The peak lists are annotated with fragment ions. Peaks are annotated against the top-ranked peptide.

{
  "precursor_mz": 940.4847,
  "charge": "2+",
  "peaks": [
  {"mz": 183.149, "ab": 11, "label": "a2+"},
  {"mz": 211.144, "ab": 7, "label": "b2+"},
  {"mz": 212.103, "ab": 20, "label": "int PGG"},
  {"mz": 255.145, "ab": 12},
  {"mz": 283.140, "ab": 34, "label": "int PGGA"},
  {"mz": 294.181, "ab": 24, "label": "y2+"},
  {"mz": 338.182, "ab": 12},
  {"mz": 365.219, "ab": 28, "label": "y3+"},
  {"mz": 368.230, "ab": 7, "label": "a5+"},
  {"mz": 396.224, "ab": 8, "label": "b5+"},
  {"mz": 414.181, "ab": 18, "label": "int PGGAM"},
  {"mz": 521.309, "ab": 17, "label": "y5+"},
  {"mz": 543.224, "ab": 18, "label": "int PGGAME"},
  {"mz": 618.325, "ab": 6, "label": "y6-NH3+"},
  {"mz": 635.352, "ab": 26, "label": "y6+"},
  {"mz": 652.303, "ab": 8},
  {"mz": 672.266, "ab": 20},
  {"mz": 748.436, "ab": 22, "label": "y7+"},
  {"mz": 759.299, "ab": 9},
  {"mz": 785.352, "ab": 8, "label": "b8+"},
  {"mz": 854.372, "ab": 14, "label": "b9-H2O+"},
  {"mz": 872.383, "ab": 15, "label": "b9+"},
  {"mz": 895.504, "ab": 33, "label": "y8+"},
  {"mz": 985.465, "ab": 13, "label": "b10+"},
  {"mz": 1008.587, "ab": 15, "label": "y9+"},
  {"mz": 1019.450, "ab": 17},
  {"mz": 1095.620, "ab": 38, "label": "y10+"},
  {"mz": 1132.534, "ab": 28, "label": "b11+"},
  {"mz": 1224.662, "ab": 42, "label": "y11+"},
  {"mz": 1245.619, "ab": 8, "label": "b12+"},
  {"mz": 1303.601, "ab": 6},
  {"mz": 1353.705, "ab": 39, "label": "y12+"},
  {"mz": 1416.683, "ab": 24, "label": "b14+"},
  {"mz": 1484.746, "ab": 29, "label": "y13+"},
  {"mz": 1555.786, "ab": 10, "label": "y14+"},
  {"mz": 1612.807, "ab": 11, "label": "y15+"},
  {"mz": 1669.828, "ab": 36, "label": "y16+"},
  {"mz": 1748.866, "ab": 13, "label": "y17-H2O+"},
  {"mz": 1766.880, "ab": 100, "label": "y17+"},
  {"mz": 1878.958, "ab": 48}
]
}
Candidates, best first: {"IPGGAMEESLFINGVAFK": 0.99}
Modified residues: none | Molecular formula: C86H134N20O25S | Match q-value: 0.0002 | Protein match: T-complex protein 1 subunit eta (CCT7, P42943) | Location: 204-221 | Organism: Saccharomyces cerevisiae | Observed mass: 1878.955 Da | Order taken from the database: F17-K18

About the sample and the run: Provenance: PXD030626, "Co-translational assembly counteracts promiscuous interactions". Derived from Saccharomyces cerevisiae. Recorded for this sample: material: affinity pull-down eluate. Cleaved with trypsin. The measurements were made on Orbitrap Fusion Lumos. Fragment peaks have been charge-reduced to 1+ wherever their charge could be determined.